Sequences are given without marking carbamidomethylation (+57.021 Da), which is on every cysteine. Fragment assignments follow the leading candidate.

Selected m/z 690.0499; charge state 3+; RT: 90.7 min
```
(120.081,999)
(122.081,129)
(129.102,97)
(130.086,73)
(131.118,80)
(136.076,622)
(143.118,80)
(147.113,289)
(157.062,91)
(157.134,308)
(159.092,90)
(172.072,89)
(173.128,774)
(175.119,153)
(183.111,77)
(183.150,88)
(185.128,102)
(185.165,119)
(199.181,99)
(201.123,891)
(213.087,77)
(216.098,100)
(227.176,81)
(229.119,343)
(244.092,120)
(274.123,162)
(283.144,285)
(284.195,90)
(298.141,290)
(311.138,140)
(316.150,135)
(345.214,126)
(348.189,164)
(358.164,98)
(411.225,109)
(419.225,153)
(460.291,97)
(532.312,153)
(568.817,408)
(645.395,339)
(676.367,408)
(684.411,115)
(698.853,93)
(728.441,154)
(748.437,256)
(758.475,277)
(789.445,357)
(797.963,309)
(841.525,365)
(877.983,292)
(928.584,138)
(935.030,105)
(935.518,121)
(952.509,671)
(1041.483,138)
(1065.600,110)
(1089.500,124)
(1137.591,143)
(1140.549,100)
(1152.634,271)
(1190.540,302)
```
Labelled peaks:
  147.113 y1 +K
  348.189 y4 +GSG
  419.225 y5 +A
  532.312 y6 +L
  645.395 y7 +I
  758.475 y8 +I
  928.584 y10 +AV
  185.128 b2 +AI
  1041.483 b10
  1140.549 b11 +V
  129.102 y1-H2O
  130.086 y1-NH3
  157.134 a2
Potential peptides: {"AISSLDQNPDVAVIILAGSGK": "90%"}
Calculated mass: 2067.1212 Da
Bonds covered: 9 of 20
Taxon: Solanum lycopersicum
Precursor neutral mass: 2067.128 Da

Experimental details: Species of origin: Solanum lycopersicum. Conditions of this sample: strain: Micro-Tom; material: stamens from 10 mm floral buds. Cleaved with trypsin. The measurements were made on Q Exactive.